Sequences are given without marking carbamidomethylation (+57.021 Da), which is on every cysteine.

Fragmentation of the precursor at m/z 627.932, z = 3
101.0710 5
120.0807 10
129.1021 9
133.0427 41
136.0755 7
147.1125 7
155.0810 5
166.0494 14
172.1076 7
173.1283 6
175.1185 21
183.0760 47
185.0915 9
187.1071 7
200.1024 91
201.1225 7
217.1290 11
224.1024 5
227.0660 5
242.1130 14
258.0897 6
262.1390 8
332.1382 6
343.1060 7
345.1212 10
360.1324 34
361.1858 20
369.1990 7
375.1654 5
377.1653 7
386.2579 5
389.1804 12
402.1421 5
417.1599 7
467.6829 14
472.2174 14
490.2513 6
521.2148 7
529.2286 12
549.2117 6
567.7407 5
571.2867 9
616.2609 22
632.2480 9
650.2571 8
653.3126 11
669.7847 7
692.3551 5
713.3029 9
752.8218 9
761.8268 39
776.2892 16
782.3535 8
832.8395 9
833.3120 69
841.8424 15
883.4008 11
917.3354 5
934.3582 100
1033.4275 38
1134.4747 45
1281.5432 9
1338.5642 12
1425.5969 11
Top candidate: AQCPSGFTVTGCSCGHR [0.99]
PTMs: only the fixed ones
Elemental formula: C74H116N26O26S3
Bonds covered: 14 of 16
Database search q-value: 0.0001
From protein: Collagen alpha-1(XIII) chain-like (LOC116304835, A0A6P8IWS6)
Position in protein: 208-224
Observed mass: 1880.774 Da
Order not shown by the fragments: A1-Q2, G15-H16
Peaks accounted for:
| m/z | ion |
|---|---|
| 101.0710 | Q immonium |
| 120.0807 | F immonium |
| 133.0427 | C(cam) immonium |
| 172.1076 | a2 |
| 173.1283 | TV-CO internal |
| 175.1185 | y1 |
| 183.0760 | b2-NH3 |
| 185.0915 | PS internal |
| 200.1024 | b2 |
| 201.1225 | TV internal |
| 224.1024 | PSG-H2O internal |
| 242.1130 | PSG internal |
| 258.0897 | CP internal |
| 332.1382 | a3 |
| 343.1060 | b3-NH3 |
| 345.1212 | CPS internal |
| 360.1324 | b3 |
| 369.1990 | y3 |
| 389.1804 | PSGF internal |
| 402.1421 | CPSG internal |
| 417.1599 | y7(2+) |
| 467.6829 | y8(2+) |
| 529.2286 | y4 |
| 567.7407 | y10(2+) |
| 616.2609 | y5 |
| 669.7847 | y12(2+) |
| 713.3029 | y13(2+) |
| 752.8218 | y14-H2O(2+) |
| 761.8268 | y14(2+) |
| 776.2892 | y6 |
| 832.8395 | y15-H2O(2+) |
| 833.3120 | y7 |
| 841.8424 | y15(2+) |
| 917.3354 | y8-NH3 |
| 934.3582 | y8 |
| 1033.4275 | y9 |
| 1134.4747 | y10 |
| 1281.5432 | y11 |
| 1338.5642 | y12 |
| 1425.5969 | y13 |

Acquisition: The sample comes from Actinia fragacea. Protein cleavage by trypsin. What were the spectra measured on? Q Exactive HF.